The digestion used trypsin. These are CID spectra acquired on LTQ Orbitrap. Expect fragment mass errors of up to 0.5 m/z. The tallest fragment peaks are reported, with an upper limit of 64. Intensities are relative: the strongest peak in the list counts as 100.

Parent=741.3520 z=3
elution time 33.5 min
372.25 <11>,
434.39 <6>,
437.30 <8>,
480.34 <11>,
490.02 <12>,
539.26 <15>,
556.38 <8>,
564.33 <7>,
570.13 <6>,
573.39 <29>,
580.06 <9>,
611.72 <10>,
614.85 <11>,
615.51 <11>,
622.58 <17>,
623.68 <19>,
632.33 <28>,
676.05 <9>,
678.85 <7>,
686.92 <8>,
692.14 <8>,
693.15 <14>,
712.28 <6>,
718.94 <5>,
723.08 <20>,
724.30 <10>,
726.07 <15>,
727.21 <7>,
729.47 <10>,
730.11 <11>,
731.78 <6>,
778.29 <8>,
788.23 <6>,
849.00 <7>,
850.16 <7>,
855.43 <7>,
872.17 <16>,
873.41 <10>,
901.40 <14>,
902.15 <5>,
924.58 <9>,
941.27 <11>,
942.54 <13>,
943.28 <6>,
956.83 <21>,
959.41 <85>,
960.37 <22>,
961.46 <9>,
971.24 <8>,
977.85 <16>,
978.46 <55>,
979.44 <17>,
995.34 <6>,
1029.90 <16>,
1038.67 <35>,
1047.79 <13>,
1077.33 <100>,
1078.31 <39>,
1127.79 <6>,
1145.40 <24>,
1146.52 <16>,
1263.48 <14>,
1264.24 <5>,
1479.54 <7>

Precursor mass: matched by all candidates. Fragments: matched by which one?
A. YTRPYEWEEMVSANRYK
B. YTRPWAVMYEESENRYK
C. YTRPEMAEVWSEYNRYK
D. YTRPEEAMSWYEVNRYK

C, i.e. YTRPEMAEVWSEYNRYK. Compare the matched b and y ions: 7 for A, 8 for B, 25 for C and 12 for D.

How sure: confident
Fragment ions:
372.25 y5++
480.34 y7++
490.02 b8++
539.26 b9++
564.33 y8-H2O++
573.39 y8++
580.06 y4
622.58 y9++
623.68 b10-NH3++ or b10-H2O++
632.33 b10++
676.05 b11++
723.08 y11++
778.29 b6
788.23 y12++
855.43 y6-NH3
872.17 y6
901.40 y14++
941.27 y7-H2O
956.83 b15++
959.41 y7
960.37 y7 iso1
978.46 b8
1038.67 b16++
1077.33 b9
1078.31 b9 iso1
1145.40 y8
1146.52 y8 iso1
1263.48 b10
1479.54 b12